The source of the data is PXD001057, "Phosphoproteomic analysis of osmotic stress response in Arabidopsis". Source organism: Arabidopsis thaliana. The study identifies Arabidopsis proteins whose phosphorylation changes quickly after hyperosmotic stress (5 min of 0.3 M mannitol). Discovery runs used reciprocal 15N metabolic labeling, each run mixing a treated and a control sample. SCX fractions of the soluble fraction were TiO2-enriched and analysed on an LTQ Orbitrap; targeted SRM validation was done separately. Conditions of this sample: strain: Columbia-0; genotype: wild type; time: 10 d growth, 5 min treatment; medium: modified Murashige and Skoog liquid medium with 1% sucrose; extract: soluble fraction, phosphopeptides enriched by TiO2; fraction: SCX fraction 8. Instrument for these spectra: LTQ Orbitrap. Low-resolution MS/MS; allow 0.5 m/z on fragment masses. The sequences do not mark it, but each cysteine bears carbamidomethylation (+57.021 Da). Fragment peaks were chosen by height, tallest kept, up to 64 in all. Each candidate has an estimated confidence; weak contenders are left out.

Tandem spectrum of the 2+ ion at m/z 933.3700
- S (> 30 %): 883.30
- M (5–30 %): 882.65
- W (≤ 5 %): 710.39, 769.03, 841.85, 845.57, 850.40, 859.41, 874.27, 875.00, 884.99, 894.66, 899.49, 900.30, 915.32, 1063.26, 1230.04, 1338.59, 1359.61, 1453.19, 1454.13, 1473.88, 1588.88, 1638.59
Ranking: none found
Precursor neutral mass: 1864.725 Da